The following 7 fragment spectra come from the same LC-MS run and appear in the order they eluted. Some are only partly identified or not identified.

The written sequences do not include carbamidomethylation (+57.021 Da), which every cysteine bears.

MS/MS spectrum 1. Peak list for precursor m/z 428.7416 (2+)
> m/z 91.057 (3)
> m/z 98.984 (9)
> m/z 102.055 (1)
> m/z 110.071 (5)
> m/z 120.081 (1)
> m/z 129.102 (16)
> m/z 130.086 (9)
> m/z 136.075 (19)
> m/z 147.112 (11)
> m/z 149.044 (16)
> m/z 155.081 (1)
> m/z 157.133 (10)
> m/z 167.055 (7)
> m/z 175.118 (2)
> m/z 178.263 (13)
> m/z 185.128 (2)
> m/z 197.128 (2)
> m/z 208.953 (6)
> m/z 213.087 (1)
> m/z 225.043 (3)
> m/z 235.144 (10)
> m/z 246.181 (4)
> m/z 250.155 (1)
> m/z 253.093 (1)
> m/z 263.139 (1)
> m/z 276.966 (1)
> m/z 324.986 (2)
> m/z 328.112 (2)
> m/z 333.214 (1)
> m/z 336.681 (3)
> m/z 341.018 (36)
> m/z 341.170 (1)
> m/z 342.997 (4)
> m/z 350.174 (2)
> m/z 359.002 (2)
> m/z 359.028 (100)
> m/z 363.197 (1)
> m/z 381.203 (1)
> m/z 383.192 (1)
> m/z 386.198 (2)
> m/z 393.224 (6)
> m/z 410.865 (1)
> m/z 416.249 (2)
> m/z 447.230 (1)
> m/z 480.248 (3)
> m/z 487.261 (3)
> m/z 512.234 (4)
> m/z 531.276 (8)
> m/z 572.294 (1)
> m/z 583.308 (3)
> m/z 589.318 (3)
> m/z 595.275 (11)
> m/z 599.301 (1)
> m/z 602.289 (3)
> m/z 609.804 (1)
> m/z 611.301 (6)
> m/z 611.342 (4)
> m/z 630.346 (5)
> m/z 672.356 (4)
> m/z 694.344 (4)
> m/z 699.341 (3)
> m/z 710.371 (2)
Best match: LAPAEEVK
Probability correct: 75%
Peak annotations: immonium E = 102.055 | y1-18 = 129.102 | y1-17 = 130.086 | y1 = 147.112 | a2 = 157.133 | b2 = 185.128 | y2 = 246.181 | y6^2 = 336.681 | y7-18^2 = 363.197 | a6 = 583.308 | b6 = 611.301 | y6 = 672.356 | b7 = 710.371
Probably co-isolated: YVDM[+15.9949]SVK (2+, m/z 429.21): b2 = 263.139 | y3 = 333.214 | y4 = 480.248 | y5 = 595.275 | y6 = 694.344

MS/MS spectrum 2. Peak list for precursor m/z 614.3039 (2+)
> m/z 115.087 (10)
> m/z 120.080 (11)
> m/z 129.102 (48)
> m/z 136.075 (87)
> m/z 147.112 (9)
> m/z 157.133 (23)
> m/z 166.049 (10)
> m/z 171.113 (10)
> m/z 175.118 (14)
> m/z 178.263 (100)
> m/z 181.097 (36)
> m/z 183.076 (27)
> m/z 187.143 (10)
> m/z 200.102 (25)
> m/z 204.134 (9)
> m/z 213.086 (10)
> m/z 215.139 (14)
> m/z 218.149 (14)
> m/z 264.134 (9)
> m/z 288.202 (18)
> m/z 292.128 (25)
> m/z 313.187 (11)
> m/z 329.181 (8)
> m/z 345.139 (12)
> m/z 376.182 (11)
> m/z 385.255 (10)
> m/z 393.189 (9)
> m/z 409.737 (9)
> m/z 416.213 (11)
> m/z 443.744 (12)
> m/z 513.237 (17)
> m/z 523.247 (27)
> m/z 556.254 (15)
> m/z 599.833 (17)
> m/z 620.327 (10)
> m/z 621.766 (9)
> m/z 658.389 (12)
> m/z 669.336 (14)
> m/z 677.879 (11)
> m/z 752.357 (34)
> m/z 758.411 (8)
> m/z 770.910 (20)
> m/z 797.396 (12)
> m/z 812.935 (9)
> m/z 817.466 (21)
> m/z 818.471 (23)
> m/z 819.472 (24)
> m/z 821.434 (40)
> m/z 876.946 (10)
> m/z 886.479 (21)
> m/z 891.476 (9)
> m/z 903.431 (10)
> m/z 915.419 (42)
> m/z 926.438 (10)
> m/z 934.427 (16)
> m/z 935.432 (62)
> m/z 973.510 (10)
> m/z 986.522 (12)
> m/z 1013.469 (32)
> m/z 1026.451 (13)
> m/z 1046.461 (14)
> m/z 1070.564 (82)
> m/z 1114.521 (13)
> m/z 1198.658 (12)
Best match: LTSEQLYSMR
Probability correct: 99%
Elemental formula: C52H86N14O18S
Share of listed intensity explained: 18%
From protein: Cytochrome c oxidase assembly factor 3 (A0A2I3MGF0)
Peak annotations: immonium Y = 136.075 | y1 = 175.118 | a2 = 187.143 | b2 = 215.139 | y3 = 393.189 | y4 = 556.254 | y5 = 669.336 | y6 = 797.396 | y7 = 926.438 | y8 = 1013.469 | y9 = 1114.521
Probably co-isolated: AQTGEGVKPSPMQLELR (3+, m/z 614.32): b2 = 200.102 | y2 = 288.202 | y5 = 658.389 | y7 = 886.479 | y8 = 973.510 | y9 = 1070.564 | y10 = 1198.658

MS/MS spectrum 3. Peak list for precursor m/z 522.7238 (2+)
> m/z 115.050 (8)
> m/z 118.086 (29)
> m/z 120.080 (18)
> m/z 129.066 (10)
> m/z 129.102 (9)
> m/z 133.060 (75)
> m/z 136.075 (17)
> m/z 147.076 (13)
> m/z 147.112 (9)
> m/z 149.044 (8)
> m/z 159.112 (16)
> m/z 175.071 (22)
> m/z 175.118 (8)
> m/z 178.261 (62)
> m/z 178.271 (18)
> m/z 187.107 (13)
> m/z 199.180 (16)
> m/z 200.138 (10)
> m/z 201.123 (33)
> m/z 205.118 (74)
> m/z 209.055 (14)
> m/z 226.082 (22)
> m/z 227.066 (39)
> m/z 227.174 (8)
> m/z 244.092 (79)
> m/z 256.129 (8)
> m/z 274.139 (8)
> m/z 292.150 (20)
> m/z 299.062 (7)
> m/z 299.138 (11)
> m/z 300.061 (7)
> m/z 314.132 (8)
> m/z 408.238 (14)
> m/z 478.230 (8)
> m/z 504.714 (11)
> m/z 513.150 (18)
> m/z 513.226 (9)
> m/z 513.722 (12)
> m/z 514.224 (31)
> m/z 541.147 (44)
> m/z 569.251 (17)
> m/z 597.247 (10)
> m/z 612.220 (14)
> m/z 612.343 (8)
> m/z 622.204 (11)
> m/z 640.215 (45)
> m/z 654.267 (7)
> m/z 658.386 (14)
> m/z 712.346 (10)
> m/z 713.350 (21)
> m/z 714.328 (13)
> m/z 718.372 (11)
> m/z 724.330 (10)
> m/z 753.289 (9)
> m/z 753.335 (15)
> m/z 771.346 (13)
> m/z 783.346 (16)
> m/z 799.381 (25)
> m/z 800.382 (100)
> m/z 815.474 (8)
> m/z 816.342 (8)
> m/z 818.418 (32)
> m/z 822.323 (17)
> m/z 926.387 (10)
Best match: QDSPHSMDK
Probability correct: 45%
Alternative assignments: QSDPHSMDK, 30%
Peak annotations (top candidate): y1-18 = 129.102 | y1 = 147.112 | b2-18 = 226.082 | b2-17 = 227.066 | b2 = 244.092 | parent-18^2 = 513.722 | y6 = 714.328 | y7-18 = 783.346

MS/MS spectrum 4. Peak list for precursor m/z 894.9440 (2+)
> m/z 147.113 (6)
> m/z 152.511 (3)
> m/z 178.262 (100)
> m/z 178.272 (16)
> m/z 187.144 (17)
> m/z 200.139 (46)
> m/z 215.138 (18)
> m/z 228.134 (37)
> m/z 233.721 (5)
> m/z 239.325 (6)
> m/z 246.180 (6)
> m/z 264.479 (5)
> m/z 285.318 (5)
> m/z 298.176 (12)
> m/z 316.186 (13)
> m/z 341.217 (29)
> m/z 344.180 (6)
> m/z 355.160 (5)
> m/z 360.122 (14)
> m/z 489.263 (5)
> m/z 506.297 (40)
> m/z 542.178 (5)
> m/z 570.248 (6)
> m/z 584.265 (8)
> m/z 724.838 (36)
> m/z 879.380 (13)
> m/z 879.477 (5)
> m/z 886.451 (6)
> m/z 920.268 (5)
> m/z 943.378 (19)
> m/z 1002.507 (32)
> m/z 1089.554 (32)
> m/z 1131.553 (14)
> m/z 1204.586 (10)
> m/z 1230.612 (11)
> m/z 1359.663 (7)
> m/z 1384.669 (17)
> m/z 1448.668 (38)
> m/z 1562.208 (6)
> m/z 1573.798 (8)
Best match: NLIPM[+15.9949]DPNGLSDPYVK
Probability correct: 90%
Elemental formula: C79H125N19O26S
Share of listed intensity explained: 47%
Peak annotations: y1 = 147.113 | a2 = 200.139 | b2 = 228.134 | y2 = 246.180 | b3 = 341.217 | int(PM[+15.9949]D) = 360.122 | y4 = 506.297 | int(PNGLSD) = 584.265 | y13^2 = 724.838 | y10 = 1089.554 | y11 = 1204.586 | y13-64 = 1384.669 | y13 = 1448.668
Probably co-isolated: TITLEVEPSDTIENVK (2+, m/z 894.47): b2 = 215.138 | b3 = 316.186 | y4 = 489.263 | y9 = 1002.507 | y10 = 1131.553 | y11 = 1230.612 | y12 = 1359.663 | y14 = 1573.798

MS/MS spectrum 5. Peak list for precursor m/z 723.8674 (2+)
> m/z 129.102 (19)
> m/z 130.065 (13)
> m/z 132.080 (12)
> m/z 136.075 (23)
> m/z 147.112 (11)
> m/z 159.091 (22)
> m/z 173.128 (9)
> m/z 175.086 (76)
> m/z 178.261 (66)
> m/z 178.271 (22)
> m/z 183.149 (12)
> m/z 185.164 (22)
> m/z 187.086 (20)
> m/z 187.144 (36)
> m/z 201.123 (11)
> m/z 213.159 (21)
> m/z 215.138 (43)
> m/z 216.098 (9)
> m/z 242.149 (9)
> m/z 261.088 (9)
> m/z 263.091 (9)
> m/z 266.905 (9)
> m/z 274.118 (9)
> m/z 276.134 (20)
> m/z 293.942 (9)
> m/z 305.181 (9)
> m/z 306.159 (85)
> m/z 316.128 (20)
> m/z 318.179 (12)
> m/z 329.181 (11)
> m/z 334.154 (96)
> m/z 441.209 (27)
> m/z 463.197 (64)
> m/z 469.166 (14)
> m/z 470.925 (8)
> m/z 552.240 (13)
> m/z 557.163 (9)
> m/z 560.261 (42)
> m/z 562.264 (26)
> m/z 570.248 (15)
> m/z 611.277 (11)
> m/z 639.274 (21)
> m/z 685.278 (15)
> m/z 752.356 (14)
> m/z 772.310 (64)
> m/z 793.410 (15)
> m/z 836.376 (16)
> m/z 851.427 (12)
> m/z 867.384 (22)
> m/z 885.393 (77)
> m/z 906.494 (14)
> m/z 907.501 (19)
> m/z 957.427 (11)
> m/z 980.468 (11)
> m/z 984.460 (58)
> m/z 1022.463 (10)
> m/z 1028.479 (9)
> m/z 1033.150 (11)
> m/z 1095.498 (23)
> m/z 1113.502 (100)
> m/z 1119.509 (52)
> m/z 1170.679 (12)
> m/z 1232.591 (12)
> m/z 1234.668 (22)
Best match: TIIPWDVDTVCK
Probability correct: 90%
Elemental formula: C65H103N15O20S
Share of listed intensity explained: 16%
From protein: 3-methyl-2-oxobutanoate dehydrogenase (2-methylpropanoyl-transferring) (BCKDHB, A0A2I3N609)
Peak annotations: y1-18 = 129.102 | y1 = 147.112 | immonium W = 159.091 | a2 = 187.144 | b2 = 215.138 | y9^2 = 560.261 | y7 = 836.376 | y8 = 1022.463 | y9 = 1119.509 | y10 = 1232.591

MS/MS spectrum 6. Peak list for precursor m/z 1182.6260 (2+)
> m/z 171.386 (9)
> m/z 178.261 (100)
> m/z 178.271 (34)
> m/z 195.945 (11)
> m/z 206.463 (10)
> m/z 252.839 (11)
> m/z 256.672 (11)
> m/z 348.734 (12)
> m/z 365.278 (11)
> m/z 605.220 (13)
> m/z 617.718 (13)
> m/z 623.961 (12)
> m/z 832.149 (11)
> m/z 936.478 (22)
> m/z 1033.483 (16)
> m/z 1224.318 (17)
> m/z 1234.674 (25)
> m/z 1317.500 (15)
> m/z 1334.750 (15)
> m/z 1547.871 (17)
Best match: EASMEGIVTIVGLKPETTYAVR
Probability correct: 60%
Peak annotations: b6 = 605.220 | y8 = 936.478 | y11 = 1234.674 | y14 = 1547.871

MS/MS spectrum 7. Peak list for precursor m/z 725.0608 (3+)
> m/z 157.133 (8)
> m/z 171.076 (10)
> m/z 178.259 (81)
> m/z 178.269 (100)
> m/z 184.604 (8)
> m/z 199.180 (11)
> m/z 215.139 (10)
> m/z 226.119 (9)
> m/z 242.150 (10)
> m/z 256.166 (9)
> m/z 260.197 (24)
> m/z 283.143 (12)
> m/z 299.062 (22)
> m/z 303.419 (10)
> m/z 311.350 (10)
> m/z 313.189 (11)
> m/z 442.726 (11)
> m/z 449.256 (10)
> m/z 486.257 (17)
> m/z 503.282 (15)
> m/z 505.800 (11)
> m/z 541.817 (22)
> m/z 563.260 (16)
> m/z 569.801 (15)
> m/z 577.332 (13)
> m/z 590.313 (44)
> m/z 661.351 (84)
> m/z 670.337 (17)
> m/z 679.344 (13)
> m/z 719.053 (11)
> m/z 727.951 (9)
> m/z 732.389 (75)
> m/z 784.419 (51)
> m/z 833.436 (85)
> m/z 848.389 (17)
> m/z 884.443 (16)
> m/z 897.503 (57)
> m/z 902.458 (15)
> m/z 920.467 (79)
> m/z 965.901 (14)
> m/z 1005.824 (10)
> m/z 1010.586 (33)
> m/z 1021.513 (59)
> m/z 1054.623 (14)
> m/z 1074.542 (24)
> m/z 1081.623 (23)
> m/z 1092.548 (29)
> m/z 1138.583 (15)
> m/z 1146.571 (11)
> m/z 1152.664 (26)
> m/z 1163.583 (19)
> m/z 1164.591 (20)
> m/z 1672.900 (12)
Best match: VKDELQALLAATSTAASQDIK
Probability correct: 99%
Elemental formula: C93H161N25O34
Share of listed intensity explained: 63%
From protein: Alpha-1-syntrophin (CDK5RAP1, A0A8I5N6C2)
Peak annotations: int(LQ) = 242.150 | int(LAA) = 256.166 | y2 = 260.197 | int(LQA) = 313.189 | b8^2 = 449.256 | y4-17 = 486.257 | y4 = 503.282 | b9^2 = 505.800 | y5 = 590.313 | y6 = 661.351 | parent-18^3 = 719.053 | y7 = 732.389 | b7 = 784.419 | y8 = 833.436 | b8 = 897.503 | y9-18 = 902.458 | y9 = 920.467 | b9 = 1010.586 | y10 = 1021.513 | y11-18 = 1074.542 | b10 = 1081.623 | y11 = 1092.548 | y12-17 = 1146.571 | b11 = 1152.664 | y12 = 1163.583 | y12 isotope = 1164.591

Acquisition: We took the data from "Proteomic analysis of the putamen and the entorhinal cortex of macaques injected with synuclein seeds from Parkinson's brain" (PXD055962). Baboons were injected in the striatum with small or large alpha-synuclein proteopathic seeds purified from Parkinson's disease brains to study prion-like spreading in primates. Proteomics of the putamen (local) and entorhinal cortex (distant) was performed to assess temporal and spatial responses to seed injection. The protein sample was treated with trypsin for digestion. MS/MS on Orbitrap Fusion Lumos, fragmentation by HCD.